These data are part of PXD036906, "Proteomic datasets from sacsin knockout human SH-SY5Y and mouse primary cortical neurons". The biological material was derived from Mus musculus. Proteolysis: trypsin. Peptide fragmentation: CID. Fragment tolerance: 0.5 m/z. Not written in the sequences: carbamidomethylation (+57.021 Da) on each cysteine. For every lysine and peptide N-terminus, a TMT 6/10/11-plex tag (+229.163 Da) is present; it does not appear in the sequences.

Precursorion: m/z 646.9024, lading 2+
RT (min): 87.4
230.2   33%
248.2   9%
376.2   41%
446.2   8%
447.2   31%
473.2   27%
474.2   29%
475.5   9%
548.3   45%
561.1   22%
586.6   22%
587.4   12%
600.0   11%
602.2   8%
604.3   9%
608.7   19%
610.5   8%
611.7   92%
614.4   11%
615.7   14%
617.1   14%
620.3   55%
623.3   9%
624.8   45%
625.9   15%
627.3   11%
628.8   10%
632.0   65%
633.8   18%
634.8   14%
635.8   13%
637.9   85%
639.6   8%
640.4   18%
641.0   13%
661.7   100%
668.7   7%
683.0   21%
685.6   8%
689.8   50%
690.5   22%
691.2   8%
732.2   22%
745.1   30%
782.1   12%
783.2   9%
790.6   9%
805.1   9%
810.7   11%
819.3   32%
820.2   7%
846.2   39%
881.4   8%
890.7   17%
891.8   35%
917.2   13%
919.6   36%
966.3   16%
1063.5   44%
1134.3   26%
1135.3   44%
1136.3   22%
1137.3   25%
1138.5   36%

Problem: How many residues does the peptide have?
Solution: A total of 8 residues.

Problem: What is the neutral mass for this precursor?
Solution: The neutral mass is 1291.790 Da, from (m/z − 1.00728) × 2.

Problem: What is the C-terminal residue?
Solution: K, that is, lysine.

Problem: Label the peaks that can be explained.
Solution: 376.2 = y1 +K, 447.2 = y2 +A, 548.3 = y3 +T, 732.2 = y5 +AL, 819.3 = y6 +S, 966.3 = y7 +F, 474.2 = b2 +PF, 561.1 = b3 +S, 745.1 = b5 +AL, 846.2 = b6 +T, 917.2 = b7 +A, 446.2 = a2, 637.9 = precursor-H2O++, 820.2 = y6 isotope

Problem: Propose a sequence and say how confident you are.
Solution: PFSALTAK (0.99)

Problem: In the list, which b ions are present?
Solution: b2, b3, b5, b6 and b7.